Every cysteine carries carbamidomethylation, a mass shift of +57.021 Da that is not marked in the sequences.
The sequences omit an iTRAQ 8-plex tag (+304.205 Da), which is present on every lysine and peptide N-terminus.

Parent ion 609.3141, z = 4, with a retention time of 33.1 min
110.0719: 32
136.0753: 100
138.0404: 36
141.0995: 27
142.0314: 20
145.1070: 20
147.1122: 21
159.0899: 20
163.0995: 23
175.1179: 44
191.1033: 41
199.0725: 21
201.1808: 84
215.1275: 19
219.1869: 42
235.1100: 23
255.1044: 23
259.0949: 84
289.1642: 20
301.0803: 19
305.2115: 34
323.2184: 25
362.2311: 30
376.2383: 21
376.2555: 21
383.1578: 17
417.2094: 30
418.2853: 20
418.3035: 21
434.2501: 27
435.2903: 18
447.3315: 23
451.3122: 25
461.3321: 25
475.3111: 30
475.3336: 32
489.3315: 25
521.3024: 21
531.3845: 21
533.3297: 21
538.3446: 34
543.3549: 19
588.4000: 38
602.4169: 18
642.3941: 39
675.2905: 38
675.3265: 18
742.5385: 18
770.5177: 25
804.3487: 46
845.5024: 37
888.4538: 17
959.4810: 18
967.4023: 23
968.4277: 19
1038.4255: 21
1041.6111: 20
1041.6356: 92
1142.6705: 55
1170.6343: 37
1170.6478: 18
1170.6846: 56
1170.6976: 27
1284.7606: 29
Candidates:
1. RVPLVGDELIAYEEEQNR [0.99]
Mods: only the fixed ones | Elemental formula: C99[13C]7H172N29[15N]O35 | Error: -21.9 ppm | Intensity explained: 36% | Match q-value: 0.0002 | Order not shown by the fragments: V2-L4, G6-D7
Marked peaks:
* 136.0753 = immonium Y
* 175.1179 = y1
* 289.1642 = y2
* 305.2115 = whole tag
* 417.2094 = y3
* 435.2903 = b5++
* 461.3321 = b1
* 521.3024 = b7++
* 543.3549 = b2-NH3
* 642.3941 = b9++
* 675.2905 = y5
* 770.5177 = b4
* 804.3487 = y6
* 967.4023 = y7
* 1038.4255 = y8
* 1041.6356 = b7
* 1142.6705 = a8
* 1170.6846 = b8

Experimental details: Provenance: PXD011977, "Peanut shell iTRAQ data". Organism of origin: Arachis hypogaea. The sample: run type: fraction series; material: shell; extract: high-pH reversed-phase peptide fraction; itraq channels: mixed treatment conditions. Protein cleavage by trypsin. Which instrument? TripleTOF 5600.